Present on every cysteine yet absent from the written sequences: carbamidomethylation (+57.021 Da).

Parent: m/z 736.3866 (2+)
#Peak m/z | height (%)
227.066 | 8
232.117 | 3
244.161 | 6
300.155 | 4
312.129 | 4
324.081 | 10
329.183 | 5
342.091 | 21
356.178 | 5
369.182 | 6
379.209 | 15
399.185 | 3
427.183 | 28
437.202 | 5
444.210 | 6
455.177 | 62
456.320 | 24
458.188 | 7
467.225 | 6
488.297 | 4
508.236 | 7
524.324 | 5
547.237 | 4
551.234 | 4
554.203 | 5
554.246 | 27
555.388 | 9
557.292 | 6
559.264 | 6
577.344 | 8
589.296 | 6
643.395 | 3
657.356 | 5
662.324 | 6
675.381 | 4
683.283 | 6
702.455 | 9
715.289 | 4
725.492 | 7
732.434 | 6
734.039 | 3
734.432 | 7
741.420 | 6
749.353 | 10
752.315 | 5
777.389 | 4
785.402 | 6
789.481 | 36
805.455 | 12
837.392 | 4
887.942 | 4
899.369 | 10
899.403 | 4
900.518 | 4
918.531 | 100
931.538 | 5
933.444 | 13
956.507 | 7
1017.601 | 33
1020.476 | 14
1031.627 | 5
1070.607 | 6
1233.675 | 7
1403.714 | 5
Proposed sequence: EN(-17.03)DLVESFVPLVK (likely)
Explained peaks:
ion	m/z
y8	918.531
b4	455.177
y7	789.481
y9	1017.601
a4	427.183
b5	554.246
y4	456.320
b3	342.091
b8-H2O	899.369
b3-H2O	324.081
y6	702.455
y5	555.388
b2	227.066
b6	683.283
b7-H2O	752.315
y8-H2O	900.518

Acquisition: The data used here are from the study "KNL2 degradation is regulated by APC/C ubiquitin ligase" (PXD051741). Sample source (organism): Arabidopsis thaliana. Sample details: extract: IgG bead affinity purification, in-gel tryptic digest. The proteins underwent trypsin digestion. Acquired on maXis.